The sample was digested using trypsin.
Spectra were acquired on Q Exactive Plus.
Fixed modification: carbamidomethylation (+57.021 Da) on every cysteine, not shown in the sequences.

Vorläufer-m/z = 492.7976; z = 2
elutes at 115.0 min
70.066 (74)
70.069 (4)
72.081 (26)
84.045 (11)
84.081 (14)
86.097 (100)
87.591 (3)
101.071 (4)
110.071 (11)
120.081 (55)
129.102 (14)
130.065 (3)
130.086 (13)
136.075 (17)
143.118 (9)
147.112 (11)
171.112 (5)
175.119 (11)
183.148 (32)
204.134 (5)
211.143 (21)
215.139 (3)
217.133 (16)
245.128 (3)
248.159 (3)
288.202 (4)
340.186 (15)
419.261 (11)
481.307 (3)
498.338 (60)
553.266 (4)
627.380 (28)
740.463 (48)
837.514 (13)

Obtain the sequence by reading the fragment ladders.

The 2+ precursor at m/z 492.7976 corresponds to a neutral mass of 983.581 Da.

y series, C-terminal residue first, counted from water plus a proton (19.018):
y1 175.119: +156.101 = R
y2 288.202: +113.083 = L/I
y4 498.338: +210.136 = tentatively L/I + P, order unknown
y5 627.380: +129.042 = E
y6 740.463: +113.083 = L/I
y7 837.514: +97.051 = P
Going from the last y ion to the whole peptide (MH+): 147.07 = F

Reading, N- to C-terminus: FPLE{210.136}LR (unresolved stretches are given as masses). Mass does not tell L from I, so L stands for either.

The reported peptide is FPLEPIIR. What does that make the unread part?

PI accounts for the 210.136 gap (calc. 210.137).
Calculated mass 983.580 Da; observed 983.581 Da.

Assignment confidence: confident
Fragment matches:
  175.12 y1
  288.20 y2
  498.34 y4
  627.38 y5
  740.46 y6
  837.51 y7
  419.26 y7++
  245.13 b2
  481.31 y4-NH3
  217.13 a2
  183.15 int PL-CO
  211.14 int PL
  340.19 int PLE
  70.07 imm. P
  84.05 imm. E-H2O
  86.10 imm. L/I
  120.08 imm. F